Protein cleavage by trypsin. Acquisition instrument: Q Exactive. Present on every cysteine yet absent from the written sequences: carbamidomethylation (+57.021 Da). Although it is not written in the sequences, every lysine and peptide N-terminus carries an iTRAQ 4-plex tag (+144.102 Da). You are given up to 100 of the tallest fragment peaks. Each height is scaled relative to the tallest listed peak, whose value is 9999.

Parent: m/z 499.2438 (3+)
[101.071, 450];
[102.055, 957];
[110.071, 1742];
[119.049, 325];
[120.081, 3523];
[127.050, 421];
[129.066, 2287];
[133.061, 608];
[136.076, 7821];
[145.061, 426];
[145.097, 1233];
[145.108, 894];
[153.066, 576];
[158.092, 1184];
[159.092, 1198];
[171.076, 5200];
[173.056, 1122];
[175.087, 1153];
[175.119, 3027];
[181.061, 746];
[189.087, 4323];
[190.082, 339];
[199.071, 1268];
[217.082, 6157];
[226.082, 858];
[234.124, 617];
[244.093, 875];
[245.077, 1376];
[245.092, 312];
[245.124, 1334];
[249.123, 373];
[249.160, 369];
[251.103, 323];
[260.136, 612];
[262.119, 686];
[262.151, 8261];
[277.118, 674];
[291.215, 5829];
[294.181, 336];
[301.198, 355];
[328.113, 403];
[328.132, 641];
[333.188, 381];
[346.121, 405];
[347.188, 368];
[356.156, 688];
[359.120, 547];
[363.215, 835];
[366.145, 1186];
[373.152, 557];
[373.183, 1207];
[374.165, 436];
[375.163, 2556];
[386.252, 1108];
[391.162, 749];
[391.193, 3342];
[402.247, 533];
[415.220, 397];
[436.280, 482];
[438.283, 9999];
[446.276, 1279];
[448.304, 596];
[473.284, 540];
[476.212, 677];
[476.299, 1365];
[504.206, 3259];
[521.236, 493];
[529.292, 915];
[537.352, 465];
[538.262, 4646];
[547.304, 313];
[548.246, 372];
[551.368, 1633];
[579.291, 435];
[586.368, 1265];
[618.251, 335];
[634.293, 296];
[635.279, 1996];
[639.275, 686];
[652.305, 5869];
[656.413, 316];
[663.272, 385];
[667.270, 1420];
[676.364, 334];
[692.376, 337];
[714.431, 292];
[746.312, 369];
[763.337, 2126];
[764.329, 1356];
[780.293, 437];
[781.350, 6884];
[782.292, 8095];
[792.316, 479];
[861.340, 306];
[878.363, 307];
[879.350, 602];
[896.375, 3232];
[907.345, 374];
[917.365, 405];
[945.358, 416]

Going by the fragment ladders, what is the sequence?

With m/z 499.2438 and charge 3+, the precursor has a neutral mass of 1494.710 Da.

y ladder as read from the C-terminus, with water plus a proton (19.018) as the base:
y1 291.215: +272.197 = K(+144.10)
y2 438.283: +147.068 = F
y3 551.368: +113.085 = L/I
y4 714.431: +163.063 = Y
From the end of the y ladder to the whole peptide (MH+): 781.29 = residues left unassigned

b series, N-terminal residue first, counted from a proton (1.007):
b1 260.136: +259.129 = D with the terminal +144.10
b2 375.163: +115.027 = D
b3 504.206: +129.043 = E
b4 667.270: +163.064 = Y
b5 782.292: +115.022 = D
b6 945.358: +163.066 = Y
What remains between the final b ion and the whole peptide (MH+, less water)? 532.35 = residues left unassigned

Calculated mass 1494.712 Da; matched peptide DDEYDYLFK. These steps cannot tell L from I.

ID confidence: 99%
Explained peaks:
E immonium	102.055
F immonium	120.081
Y immonium	136.076
cleaved tag	145.108
b1	260.136
y1	291.215
b2	375.163
y2	438.283
a3	476.212
b3	504.206
y3	551.368
a4	639.275
b4	667.270
y4	714.431
b5	782.292
a6	917.365
b6	945.358